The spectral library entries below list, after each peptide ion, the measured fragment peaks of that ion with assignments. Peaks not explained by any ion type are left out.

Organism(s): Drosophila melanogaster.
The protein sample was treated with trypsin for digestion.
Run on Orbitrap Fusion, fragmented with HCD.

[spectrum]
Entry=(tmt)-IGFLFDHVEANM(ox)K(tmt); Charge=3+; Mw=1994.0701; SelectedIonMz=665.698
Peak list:
120.081 / 8 <imm(F)>
225.098 / 6 <internal DH-CO>
230.170 / 24 <intact tag>
253.093 / 4 <internal DH>
263.103 / 4 <internal FD>
315.259 / 5 <a1>
343.254 / 8 <b1>
376.276 / 16 <y1>
400.276 / 6 <b2>
459.313 / 10 <y2-CH4SO>
519.349 / 4 <a3>
530.295 / 31 <b7^2>
547.344 / 20 <b3>
573.356 / 15 <y3-CH4SO>
579.829 / 5 <b8^2>
632.433 / 4 <a4>
637.354 / 4 <y3>
644.351 / 6 <b9^2>
644.393 / 22 <y4-CH4SO>
660.428 / 27 <b4>
708.391 / 5 <y4>
773.436 / 39 <y5-CH4SO>
807.497 / 12 <b5>
837.434 / 9 <y5>
872.504 / 13 <y6-CH4SO>
922.524 / 100 <b6>
1059.583 / 5 <b7>
Assignment confidence: 0.99

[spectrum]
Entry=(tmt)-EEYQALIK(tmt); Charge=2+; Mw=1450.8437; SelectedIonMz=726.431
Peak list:
136.076 / 4 <imm(Y)>
230.170 / 100 <intact tag>
292.130 / 4 <internal YQ>
331.218 / 25 <a1>
359.213 / 46 <b1>
363.167 / 5 <internal YQA>
376.276 / 97 <y1>
460.261 / 24 <a2>
488.256 / 69 <b2>
489.360 / 50 <y2>
602.445 / 36 <y3>
623.325 / 18 <a3>
651.320 / 40 <b3>
673.482 / 41 <y4>
717.426 / 9 <p-H2O^2>
717.921 / 12 <p-NH3^2>
751.384 / 19 <a4>
779.379 / 70 <b4>
784.514 / 7 <y5-NH3>
801.542 / 19 <y5>
822.422 / 11 <a5>
850.416 / 85 <b5>
935.506 / 10 <a6>
963.501 / 65 <b6>
964.604 / 20 <y6>
1076.584 / 26 <b7>
1093.650 / 13 <y7>
Assignment confidence: 0.99

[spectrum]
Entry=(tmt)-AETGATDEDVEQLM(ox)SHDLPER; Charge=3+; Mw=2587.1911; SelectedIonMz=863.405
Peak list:
175.119 / 35 <y1>
217.082 / 19 <internal TD>
230.171 / 27 <intact tag>
240.098 / 9 <internal EQ-H2O>
245.077 / 22 <internal DE>
253.094 / 8 <internal HD>
258.109 / 8 <internal EQ>
301.208 / 14 <b1>
340.126 / 10 <internal SHD>
360.105 / 18 <internal DED>
383.697 / 11 <y6^2>
384.188 / 15 <y3-NH3>
401.215 / 65 <y3>
430.251 / 30 <b2>
461.153 / 15 <internal TDED>
514.300 / 100 <y4>
531.299 / 21 <b3>
588.321 / 46 <b4>
629.328 / 30 <y5>
631.363 / 15 <a5>
659.359 / 75 <b5>
760.407 / 37 <b6>
766.387 / 18 <y6>
853.420 / 32 <y7>
875.435 / 51 <b7>
936.458 / 37 <y8-CH4SO>
1004.478 / 13 <b8>
1049.542 / 18 <y9-CH4SO>
1119.505 / 76 <b9>
1177.601 / 8 <y10-CH4SO>
1218.575 / 10 <b10>
1306.645 / 8 <y11-CH4SO>
1307.648 / 8 <y11-CH4SO 13C>
1347.618 / 10 <b11>
Assignment confidence: 0.99

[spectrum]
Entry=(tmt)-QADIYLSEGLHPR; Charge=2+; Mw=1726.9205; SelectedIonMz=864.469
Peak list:
175.119 / 21 <y1>
230.170 / 100 <intact tag>
255.145 / 10 <y2-NH3>
272.171 / 17 <y2>
330.233 / 14 <a1>
358.229 / 24 <b1>
544.292 / 46 <b3>
579.336 / 14 <y5>
657.376 / 18 <b4>
820.440 / 22 <b5>
908.496 / 10 <y8>
933.526 / 9 <b6>
1071.559 / 11 <y9>
1184.640 / 31 <y10>
1206.618 / 16 <b9>
1319.704 / 10 <b10>
1370.705 / 12 <y12>
Assignment confidence: 0.99

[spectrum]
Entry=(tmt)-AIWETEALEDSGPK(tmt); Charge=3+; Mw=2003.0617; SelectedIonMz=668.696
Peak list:
157.134 / 9 <internal AL-CO>
159.092 / 5 <imm(W)>
185.129 / 6 <internal AL>
213.087 / 15 <internal ET-H2O>
215.139 / 7 <internal LE-CO>
230.170 / 35 <intact tag>
231.098 / 13 <internal ET>
237.168 / 21 <y2^2>
243.134 / 9 <internal LE>
301.207 / 21 <b1>
358.161 / 5 <internal LED>
376.276 / 40 <y1>
386.297 / 7 <a2>
414.292 / 53 <b2>
473.329 / 100 <y2>
530.351 / 62 <y3>
600.373 / 40 <b3>
617.383 / 60 <y4>
701.420 / 7 <a4>
714.400 / 8 <y5-H2O>
729.415 / 63 <b4>
732.411 / 44 <y5>
812.453 / 35 <b5-H2O>
830.463 / 31 <b5>
843.443 / 11 <y6-H2O>
861.454 / 24 <y6>
931.511 / 9 <a6>
941.495 / 8 <b6-H2O>
959.506 / 50 <b6>
974.538 / 5 <y7>
1030.543 / 49 <b7>
Assignment confidence: 0.99